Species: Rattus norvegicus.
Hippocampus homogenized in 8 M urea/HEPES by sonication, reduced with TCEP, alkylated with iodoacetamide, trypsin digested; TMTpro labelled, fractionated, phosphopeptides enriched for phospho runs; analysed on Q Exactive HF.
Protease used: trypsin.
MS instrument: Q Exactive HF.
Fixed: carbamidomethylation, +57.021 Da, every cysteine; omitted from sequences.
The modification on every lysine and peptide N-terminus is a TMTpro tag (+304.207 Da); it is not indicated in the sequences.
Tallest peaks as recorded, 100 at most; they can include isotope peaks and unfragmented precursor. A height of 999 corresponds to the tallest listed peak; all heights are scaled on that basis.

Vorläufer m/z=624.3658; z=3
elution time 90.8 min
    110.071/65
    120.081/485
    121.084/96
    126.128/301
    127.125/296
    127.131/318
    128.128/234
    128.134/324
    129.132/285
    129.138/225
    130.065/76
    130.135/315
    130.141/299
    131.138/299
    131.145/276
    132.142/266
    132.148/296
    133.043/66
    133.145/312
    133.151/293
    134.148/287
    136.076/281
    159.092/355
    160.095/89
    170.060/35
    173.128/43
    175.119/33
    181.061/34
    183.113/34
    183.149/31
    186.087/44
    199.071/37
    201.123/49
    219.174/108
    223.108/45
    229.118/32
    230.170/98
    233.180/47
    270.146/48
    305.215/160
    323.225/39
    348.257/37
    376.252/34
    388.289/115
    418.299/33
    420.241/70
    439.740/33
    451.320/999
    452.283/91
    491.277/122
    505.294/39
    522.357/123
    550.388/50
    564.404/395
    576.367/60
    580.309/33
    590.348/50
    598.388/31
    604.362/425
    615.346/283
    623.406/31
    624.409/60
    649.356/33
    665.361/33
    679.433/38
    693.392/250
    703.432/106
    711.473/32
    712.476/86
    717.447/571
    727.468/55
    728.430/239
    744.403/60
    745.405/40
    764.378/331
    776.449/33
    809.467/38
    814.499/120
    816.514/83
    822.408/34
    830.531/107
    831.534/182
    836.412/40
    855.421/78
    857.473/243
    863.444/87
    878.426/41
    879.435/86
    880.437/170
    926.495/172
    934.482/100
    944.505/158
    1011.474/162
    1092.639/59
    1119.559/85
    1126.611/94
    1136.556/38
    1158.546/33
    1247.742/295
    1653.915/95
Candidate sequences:
1. FYIESISYLK | 0.99
Calculated monoisotopic mass: 1870.0737 Da | Backbone bonds with an ion: 9 of 9 | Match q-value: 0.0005 | Measured neutral mass: 1870.076 Da | Residues whose order the peaks leave open: none
Peak identities: 120.081 is immonium F | 121.084 is immonium F isotope | 126.128 is tag reporter | 127.125 is tag reporter | 127.131 is tag reporter | 128.128 is tag reporter | 128.134 is tag reporter | 129.132 is tag reporter | 129.138 is tag reporter | 130.135 is tag reporter | 130.141 is tag reporter | 131.138 is tag reporter | 131.145 is tag reporter | 132.142 is tag reporter | 132.148 is tag reporter | 133.145 is tag reporter | 133.151 is tag reporter | 134.148 is tag reporter | 136.076 is immonium Y | 305.215 is tag ion | 451.320 is y1+ | 452.283 is b1+ | 564.404 is y2+ | 615.346 is b2+ | 727.468 is y3+ | 728.430 is b3+ | 814.499 is y4+ | 857.473 is b4+ | 926.495 is b5-H2O+ | 944.505 is b5+ | 1126.611 is b7-H2O+